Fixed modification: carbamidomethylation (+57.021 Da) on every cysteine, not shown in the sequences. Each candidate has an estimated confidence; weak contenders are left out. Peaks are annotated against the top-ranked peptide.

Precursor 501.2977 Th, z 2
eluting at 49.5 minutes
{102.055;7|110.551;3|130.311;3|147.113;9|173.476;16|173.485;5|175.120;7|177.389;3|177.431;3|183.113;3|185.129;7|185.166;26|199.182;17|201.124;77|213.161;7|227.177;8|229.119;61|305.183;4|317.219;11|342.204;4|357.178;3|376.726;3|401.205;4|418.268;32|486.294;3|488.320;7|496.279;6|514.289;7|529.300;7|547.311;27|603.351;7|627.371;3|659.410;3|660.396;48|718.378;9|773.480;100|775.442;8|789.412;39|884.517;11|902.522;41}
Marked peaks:
immonium E 102.055
y(1) 147.113
internal LL-CO 199.182
a(2) 201.124
internal LL 227.177
b(2) 229.119
y(3) 317.219
b(3) 342.204
internal LETG 401.205
y(4) 418.268
y(5)-H2O 529.300
y(5) 547.311
y(6) 660.396
y(7) 773.480
y(8)-H2O 884.517
y(8) 902.522
Best candidate: VELLETGIK
Est. probability: 99%
Competing matches: none close
Calculated monoisotopic mass: 1000.5805 Da
Intensity explained: 71%
Bond coverage: 7 of 8
From protein: ATP synthase subunit beta (atpD, Q72E04)
Position in protein: 130-138
Measured neutral mass: 1000.581 Da
Residues whose order the peaks leave open: G7-I8

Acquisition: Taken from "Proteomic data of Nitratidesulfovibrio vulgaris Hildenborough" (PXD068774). Derived from Nitratidesulfovibrio vulgaris str. Hildenborough. Digestion: trypsin. The spectra come from Orbitrap Fusion, and fragmentation was by HCD.